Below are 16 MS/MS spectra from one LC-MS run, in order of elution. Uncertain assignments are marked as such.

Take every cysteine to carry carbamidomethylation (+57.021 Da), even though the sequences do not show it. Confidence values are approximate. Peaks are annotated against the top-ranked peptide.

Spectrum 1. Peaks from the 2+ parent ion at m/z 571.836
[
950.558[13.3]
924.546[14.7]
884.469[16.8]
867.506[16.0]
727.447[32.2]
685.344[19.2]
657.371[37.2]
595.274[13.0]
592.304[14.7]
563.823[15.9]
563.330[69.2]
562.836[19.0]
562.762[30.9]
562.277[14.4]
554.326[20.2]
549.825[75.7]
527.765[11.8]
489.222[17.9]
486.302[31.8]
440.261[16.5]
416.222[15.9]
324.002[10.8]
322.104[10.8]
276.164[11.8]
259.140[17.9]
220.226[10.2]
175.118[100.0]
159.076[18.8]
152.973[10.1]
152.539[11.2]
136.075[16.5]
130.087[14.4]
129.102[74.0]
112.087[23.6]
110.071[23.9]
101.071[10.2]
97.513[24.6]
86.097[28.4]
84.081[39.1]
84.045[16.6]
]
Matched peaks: 84.045 -> Imm-Q-NH3, 86.097 -> Imm-L/I, 101.071 -> Imm-Q, 112.087 -> Imm-R-NH3, 159.076 -> b2, 175.118 -> y1, 259.140 -> y2-NH3, 276.164 -> y2, 416.222 -> b4, 486.302 -> y4, 562.836 -> p-H2O++, 563.330 -> p-NH3++, 657.371 -> b6, 727.447 -> y6, 867.506 -> b8, 950.558 -> b9-H2O
First choice: TGTRLQPLTR, probability 99%
Calculated mass: 1141.6568 Da; Bonds covered: 5 of 9; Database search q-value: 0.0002

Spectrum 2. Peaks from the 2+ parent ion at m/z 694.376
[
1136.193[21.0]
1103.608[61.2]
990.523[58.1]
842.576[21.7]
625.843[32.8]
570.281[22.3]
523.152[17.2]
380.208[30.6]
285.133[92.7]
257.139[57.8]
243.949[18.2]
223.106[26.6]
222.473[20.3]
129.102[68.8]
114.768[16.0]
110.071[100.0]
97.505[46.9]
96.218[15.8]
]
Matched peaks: 110.071 -> Imm-H, 257.139 -> a2, 285.133 -> b2, 380.208 -> b3-H2O, 625.843 -> y11++, 990.523 -> y9, 1103.608 -> y10
First choice: HFLSGSKQQLSR, probability 90%
Calculated mass: 1386.7368 Da; Bonds covered: 3 of 11; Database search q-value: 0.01

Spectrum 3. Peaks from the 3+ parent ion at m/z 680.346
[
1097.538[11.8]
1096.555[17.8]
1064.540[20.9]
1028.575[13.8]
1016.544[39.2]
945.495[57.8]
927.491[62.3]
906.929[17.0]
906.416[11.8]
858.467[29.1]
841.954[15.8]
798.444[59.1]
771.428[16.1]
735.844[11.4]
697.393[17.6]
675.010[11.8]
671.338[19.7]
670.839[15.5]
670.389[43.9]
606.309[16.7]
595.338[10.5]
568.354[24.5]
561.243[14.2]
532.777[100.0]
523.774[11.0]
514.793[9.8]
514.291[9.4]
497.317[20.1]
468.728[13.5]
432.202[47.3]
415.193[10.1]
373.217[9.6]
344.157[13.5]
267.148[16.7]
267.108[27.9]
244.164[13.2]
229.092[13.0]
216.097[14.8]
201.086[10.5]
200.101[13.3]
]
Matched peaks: 735.844 -> y12++, 906.416 -> y15++, 1096.555 -> y9
First choice: VKNNIDVCPECGHLKQK, probability 60% or none of these, probability 40%
Likely interfering peptide: SGAQASSTPLSPTR, 2+, precursor 680.35. Ions: 216.097 -> b3, 344.157 -> b4, 373.217 -> y3, 415.193 -> b5, 670.389 -> y6, 858.467 -> y8, 945.495 -> y9, 1016.544 -> y10

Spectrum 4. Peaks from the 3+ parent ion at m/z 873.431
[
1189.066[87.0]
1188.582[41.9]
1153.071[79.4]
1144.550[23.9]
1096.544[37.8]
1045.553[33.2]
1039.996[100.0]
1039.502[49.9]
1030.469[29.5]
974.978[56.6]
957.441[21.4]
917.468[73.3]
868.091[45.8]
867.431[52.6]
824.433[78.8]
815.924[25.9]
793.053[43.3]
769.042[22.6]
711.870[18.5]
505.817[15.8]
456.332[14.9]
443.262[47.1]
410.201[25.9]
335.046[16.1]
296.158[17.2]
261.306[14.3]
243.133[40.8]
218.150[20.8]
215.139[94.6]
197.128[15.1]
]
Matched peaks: 215.139 -> a2, 218.150 -> y2, 243.133 -> b2, 296.158 -> b3-H2O, 410.201 -> b5-H2O, 443.262 -> y4, 711.870 -> y12++, 769.042 -> y21+++, 815.924 -> y14-NH3++, 824.433 -> y14++, 867.431 -> p-H2O+++, 917.468 -> y16++, 974.978 -> y17++, 1039.502 -> y18++, 1039.996 -> y18++ isotope, 1144.550 -> y21-NH3++, 1153.071 -> y21++, 1188.582 -> y22++
First choice: ELAGGLEDGEPQQKRAHTEEPQAK, probability 90%
Calculated mass: 2617.2732 Da; Bonds covered: 9 of 23; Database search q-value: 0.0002

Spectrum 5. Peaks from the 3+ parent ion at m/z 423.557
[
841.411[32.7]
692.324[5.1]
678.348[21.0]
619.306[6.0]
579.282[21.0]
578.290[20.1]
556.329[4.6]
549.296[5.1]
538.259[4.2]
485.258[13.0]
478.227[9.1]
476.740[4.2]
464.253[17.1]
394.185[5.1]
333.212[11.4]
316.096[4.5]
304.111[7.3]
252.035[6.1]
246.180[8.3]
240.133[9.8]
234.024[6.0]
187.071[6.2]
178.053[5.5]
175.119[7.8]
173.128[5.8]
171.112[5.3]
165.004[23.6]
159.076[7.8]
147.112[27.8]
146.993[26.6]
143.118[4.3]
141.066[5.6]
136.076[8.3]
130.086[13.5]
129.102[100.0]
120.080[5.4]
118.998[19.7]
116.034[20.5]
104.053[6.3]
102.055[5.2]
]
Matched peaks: 102.055 -> Imm-E, 104.053 -> Imm-M, 129.102 -> y1-H2O, 130.086 -> y1-NH3, 136.076 -> Imm-Y, 143.118 -> a2, 147.112 -> y1, 159.076 -> int GE-CO, 171.112 -> b2, 187.071 -> int GE, 246.180 -> y2, 333.212 -> y3, 464.253 -> y4, 476.740 -> y8-NH3++, 478.227 -> int GEKY, 485.258 -> y8++, 578.290 -> y10++, 579.282 -> y5, 678.348 -> y6, 841.411 -> y7
First choice: IGEKYVDMSVK, probability 99%
Calculated mass: 1267.6482 Da; Bonds covered: 10 of 10; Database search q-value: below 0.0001

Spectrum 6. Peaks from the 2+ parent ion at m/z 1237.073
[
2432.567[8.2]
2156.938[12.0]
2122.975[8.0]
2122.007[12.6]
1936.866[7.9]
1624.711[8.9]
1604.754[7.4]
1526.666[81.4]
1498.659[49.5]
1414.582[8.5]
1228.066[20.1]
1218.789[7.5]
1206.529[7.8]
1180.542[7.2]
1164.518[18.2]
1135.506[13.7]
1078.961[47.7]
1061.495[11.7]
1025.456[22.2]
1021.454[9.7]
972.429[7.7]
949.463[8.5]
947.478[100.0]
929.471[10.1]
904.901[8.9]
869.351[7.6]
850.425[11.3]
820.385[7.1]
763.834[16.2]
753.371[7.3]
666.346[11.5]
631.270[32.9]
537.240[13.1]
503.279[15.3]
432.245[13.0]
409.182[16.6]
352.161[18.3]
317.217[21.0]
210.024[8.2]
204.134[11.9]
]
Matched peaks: 204.134 -> y2, 317.217 -> y3, 352.161 -> b3, 409.182 -> b4, 432.245 -> y4, 503.279 -> y5, 537.240 -> b5, 631.270 -> int PPSYAD, 666.346 -> y6, 753.371 -> y7, 763.834 -> b13++, 850.425 -> y8, 869.351 -> b8, 929.471 -> y9-H2O, 947.478 -> y9, 1021.454 -> b18++, 1025.456 -> b9, 1061.495 -> y19++, 1078.961 -> b19++, 1135.506 -> b20++, 1180.542 -> y21++, 1228.066 -> p-H2O++, 1498.659 -> a13, 1526.666 -> b13, 2122.007 -> y19, 2156.938 -> b19
First choice: (+42.01)-ATHGQTCARPMCIPPSYADLGK, probability 99%
Calculated mass: 2472.1348 Da; Bonds covered: 14 of 21; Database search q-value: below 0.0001

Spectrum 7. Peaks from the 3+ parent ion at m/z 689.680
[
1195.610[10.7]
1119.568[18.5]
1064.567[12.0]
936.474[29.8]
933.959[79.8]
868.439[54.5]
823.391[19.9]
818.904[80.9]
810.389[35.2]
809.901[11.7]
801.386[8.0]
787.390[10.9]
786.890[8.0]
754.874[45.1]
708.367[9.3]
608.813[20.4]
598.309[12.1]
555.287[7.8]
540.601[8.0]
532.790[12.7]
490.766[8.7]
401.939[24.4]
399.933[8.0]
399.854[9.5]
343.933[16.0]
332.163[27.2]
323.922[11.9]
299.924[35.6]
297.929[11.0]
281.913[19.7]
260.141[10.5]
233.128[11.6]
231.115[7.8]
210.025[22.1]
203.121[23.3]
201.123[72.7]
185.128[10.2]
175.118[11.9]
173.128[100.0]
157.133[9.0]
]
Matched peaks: 173.128 -> a2, 175.118 -> y1, 201.123 -> b2, 203.121 -> int VM-CO, 231.115 -> int VM, 332.163 -> b3, 490.766 -> y8++, 555.287 -> y9++, 754.874 -> y13++, 809.901 -> y14-H2O++, 810.389 -> y14-NH3++, 818.904 -> y14++, 868.439 -> y15++, 933.959 -> y16++
First choice: TVMVQEGNVESAYRTLNR, probability 90%
Calculated mass: 2066.0215 Da; Bonds covered: 7 of 17; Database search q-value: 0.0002

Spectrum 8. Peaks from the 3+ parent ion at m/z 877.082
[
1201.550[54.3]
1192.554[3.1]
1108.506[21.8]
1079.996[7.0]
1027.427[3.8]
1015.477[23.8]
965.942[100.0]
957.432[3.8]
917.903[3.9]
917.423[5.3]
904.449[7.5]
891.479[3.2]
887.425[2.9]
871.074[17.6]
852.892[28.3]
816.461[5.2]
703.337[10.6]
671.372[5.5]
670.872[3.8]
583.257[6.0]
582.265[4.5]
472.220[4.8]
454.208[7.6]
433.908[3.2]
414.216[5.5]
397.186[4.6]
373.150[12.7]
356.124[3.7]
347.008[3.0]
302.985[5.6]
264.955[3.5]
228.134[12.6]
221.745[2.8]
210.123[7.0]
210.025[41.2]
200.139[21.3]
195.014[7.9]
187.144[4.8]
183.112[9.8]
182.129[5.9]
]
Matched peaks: 200.139 -> a2, 210.123 -> b2-H2O, 228.134 -> b2, 373.150 -> int WGE, 397.186 -> b3-NH3, 414.216 -> b3, 454.208 -> b4-NH3, 472.220 -> int VWGE, 582.265 -> b5-H2O, 583.257 -> b5-NH3, 703.337 -> y12++, 852.892 -> y15++, 871.074 -> p-H2O+++, 887.425 -> y8-NH3, 904.449 -> y8, 917.423 -> y16++, 957.432 -> y17-NH3++, 965.942 -> y17++, 1015.477 -> y18++, 1079.996 -> y19++, 1108.506 -> y20++, 1192.554 -> y21-H2O++, 1201.550 -> y21++
First choice: QVWGEVPEPSDRSEEPETPAAYR, probability 90%
Calculated mass: 2628.2092 Da; Bonds covered: 9 of 22; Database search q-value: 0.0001

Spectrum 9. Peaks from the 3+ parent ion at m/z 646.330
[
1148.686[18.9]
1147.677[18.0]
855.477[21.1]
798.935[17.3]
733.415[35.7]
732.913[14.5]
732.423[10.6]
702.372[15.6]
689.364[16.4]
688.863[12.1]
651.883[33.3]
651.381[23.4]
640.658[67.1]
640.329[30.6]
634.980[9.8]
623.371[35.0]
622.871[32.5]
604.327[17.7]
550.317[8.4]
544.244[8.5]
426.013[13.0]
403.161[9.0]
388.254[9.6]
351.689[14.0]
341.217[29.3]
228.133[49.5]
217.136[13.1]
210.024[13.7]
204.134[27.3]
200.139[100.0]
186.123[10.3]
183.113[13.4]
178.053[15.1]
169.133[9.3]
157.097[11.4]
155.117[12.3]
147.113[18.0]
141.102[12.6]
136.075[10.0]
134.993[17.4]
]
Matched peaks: 147.113 -> y1, 186.123 -> y2-H2O, 204.134 -> y2, 388.254 -> y4, 544.244 -> b5-NH3, 604.327 -> y6, 640.329 -> p-H2O+++, 640.658 -> p-NH3+++, 688.863 -> y12++, 689.364 -> b6, 732.423 -> y7
First choice: QGDFIKCVEQKTDALGK, probability 90%
Calculated mass: 1935.9724 Da; Bonds covered: 7 of 16; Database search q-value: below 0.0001

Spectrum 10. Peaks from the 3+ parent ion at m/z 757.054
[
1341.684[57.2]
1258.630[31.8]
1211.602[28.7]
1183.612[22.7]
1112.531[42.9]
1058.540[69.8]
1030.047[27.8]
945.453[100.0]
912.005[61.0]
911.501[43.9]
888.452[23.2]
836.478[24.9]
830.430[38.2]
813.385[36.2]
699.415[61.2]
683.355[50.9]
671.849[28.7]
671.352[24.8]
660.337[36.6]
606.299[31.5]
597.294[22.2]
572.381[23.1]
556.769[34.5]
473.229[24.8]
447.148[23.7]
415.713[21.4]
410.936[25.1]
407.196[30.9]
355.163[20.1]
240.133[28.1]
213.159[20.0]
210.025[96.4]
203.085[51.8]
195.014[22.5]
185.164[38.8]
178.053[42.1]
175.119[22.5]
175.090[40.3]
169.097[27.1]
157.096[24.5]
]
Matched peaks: 175.119 -> y1, 407.196 -> b8++, 415.713 -> y8++, 473.229 -> y9++, 556.769 -> b11++, 597.294 -> b12-H2O++, 606.299 -> b12++, 683.355 -> y7, 813.385 -> b8, 830.430 -> y8, 945.453 -> y9, 1058.540 -> y10, 1112.531 -> b11, 1183.612 -> a12, 1211.602 -> b12
First choice: QSRPGTADLEGVIDFSAAHAAR, probability 90%
Calculated mass: 2268.1247 Da; Bonds covered: 7 of 21; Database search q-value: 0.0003

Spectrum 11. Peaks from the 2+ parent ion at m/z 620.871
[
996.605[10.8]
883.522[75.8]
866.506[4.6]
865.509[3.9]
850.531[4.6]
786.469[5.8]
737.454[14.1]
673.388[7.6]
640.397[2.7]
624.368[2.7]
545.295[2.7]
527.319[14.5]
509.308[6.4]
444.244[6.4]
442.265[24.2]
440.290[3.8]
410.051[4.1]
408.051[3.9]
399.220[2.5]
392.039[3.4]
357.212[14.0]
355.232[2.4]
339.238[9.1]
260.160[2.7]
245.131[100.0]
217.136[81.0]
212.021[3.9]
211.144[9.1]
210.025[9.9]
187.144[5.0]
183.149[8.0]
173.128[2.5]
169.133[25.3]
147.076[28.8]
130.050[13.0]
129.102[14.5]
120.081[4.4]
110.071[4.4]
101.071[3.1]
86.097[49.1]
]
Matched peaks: 86.097 -> Imm-L/I, 101.071 -> Imm-Q, 130.050 -> y1-NH3, 147.076 -> y1, 183.149 -> int IP-CO, 211.144 -> int IP, 217.136 -> a2, 245.131 -> b2, 260.160 -> y2, 339.238 -> int PLK, 357.212 -> y3, 399.220 -> int TSPL, 442.265 -> y8++, 444.244 -> y4, 527.319 -> int PLKTS, 545.295 -> y5, 624.368 -> int PLKTSP, 673.388 -> y6, 786.469 -> y7, 865.509 -> y8-H2O, 883.522 -> y8, 996.605 -> y9
First choice: IMIPLKTSPLQ, probability 99%
Calculated mass: 1239.7261 Da; Bonds covered: 9 of 10; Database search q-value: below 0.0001

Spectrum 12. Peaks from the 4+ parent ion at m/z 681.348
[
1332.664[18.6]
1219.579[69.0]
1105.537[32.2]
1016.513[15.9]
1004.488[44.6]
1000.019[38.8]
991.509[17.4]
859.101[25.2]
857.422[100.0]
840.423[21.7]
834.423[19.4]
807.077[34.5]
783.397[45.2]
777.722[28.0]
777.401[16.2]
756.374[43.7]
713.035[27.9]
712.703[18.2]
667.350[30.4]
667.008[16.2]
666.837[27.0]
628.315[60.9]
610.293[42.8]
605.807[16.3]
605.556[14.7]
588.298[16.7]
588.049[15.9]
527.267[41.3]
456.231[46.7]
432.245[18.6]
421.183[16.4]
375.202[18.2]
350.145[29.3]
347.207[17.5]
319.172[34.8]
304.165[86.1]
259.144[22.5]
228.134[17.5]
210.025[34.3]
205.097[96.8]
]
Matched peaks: 205.097 -> b2, 228.134 -> int IN, 304.165 -> b3, 319.172 -> y3, 347.207 -> a4, 350.145 -> int PDH, 375.202 -> b4, 421.183 -> int APDH, 456.231 -> y4, 527.267 -> y5, 605.556 -> y22++++, 605.807 -> y22++++ isotope, 610.293 -> y11++, 628.315 -> y6, 666.837 -> y12++, 712.703 -> y19+++, 713.035 -> y19+++ isotope, 756.374 -> y7, 783.397 -> y21+++, 807.077 -> y22+++, 857.422 -> y8, 859.101 -> y24+++, 991.509 -> y18-NH3++, 1000.019 -> y18++, 1004.488 -> y9, 1105.537 -> y10, 1219.579 -> y11, 1332.664 -> y12
First choice: FGVAPDHPEVKNVINTFTQTAHSGR, probability 99%
Calculated mass: 2721.3623 Da; Bonds covered: 16 of 24; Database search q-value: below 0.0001

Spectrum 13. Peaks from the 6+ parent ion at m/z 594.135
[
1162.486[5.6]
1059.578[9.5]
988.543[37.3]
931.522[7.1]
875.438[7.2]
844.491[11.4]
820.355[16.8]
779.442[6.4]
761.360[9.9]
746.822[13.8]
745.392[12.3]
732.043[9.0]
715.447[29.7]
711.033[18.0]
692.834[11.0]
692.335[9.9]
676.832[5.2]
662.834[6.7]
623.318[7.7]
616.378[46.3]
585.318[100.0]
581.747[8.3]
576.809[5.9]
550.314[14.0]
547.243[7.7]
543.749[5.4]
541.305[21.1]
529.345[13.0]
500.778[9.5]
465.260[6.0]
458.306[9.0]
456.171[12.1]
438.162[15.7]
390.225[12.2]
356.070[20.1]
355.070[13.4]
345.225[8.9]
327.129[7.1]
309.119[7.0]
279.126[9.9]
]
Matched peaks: 390.225 -> y7++, 623.318 -> b6, 711.033 -> y18+++, 779.442 -> y7
First choice: AHESVVKSEDFSLPAYMDRRDHPLPEVAHVK, probability 60% or none of these, probability 40%

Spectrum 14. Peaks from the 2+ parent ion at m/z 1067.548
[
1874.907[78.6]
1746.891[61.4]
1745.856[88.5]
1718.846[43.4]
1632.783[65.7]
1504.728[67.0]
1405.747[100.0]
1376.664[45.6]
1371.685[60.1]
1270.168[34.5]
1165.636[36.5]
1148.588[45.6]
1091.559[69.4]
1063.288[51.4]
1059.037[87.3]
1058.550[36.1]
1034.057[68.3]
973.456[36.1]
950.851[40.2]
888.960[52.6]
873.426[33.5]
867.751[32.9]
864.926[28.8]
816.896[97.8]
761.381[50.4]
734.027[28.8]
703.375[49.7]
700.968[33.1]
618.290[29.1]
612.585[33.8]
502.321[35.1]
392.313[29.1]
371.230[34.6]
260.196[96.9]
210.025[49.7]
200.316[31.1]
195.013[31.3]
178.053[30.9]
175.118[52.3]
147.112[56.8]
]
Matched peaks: 147.112 -> y1, 260.196 -> y2, 371.230 -> y3-H2O, 502.321 -> y4, 703.375 -> y11++, 816.896 -> b14++, 864.926 -> b15-NH3++, 873.426 -> b15++, 1058.550 -> p-H2O++, 1059.037 -> p-NH3++, 1376.664 -> b12, 1405.747 -> y11, 1504.728 -> b13, 1632.783 -> b14, 1745.856 -> b15, 1874.907 -> b16
First choice: LGCGLLDYREQAQQIELK, probability 90%
Calculated mass: 2133.0888 Da; Bonds covered: 7 of 17; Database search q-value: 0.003

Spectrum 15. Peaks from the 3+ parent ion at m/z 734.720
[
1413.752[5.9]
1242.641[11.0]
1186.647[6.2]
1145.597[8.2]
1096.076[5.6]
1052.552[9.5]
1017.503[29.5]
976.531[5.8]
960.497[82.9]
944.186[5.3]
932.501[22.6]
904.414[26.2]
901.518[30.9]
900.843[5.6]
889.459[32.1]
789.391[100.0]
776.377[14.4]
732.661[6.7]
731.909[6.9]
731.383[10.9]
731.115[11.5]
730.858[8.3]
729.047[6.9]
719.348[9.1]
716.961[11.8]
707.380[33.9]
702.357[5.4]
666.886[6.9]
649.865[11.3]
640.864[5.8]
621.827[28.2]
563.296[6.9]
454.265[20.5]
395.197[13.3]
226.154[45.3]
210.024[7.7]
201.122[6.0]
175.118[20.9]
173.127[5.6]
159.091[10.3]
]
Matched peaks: 175.118 -> y1, 226.154 -> int PK, 395.197 -> y6++, 454.265 -> int PKLD, 563.296 -> y4, 621.827 -> y10++, 640.864 -> b11-H2O++, 649.865 -> b11++, 707.380 -> b12++, 719.348 -> b5, 729.047 -> p-NH3+++, 776.377 -> b6, 789.391 -> y6, 889.459 -> b7, 904.414 -> y7, 932.501 -> y16-H2O++, 960.497 -> b8, 1017.503 -> y8, 1145.597 -> y9, 1242.641 -> y10, 1413.752 -> b12
First choice: (+42.01)-MFRIEGLAPKLDPEEMKR, probability 99%
Calculated mass: 2201.1337 Da; Bonds covered: 10 of 17; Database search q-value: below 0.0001

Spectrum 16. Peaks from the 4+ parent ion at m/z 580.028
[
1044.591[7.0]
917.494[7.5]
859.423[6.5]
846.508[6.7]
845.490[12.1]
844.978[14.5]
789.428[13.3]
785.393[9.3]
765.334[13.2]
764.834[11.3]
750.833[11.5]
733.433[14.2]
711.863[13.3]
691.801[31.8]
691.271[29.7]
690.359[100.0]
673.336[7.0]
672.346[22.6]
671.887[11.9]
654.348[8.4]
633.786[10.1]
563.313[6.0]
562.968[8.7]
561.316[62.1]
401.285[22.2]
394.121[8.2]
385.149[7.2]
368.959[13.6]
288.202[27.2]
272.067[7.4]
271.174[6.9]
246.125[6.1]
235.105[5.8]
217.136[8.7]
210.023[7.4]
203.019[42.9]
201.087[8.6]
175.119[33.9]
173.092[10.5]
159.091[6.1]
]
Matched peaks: 173.092 -> a2, 175.119 -> y1, 201.087 -> b2, 271.174 -> y2-NH3, 288.202 -> y2, 394.121 -> int YDD, 401.285 -> y3, 561.316 -> y4, 633.786 -> b10++, 672.346 -> y5-H2O, 673.336 -> y5-NH3, 690.359 -> y5, 764.834 -> b12++, 765.334 -> b12++ isotope, 789.428 -> y6
First choice: AEKECKIEYDDFVECLLR, probability 99%
Calculated mass: 2316.0766 Da; Bonds covered: 8 of 17; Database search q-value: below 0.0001

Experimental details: Species in the dataset: Homo sapiens and Mus musculus. The sample was digested using trypsin. The instrument used was Q Exactive.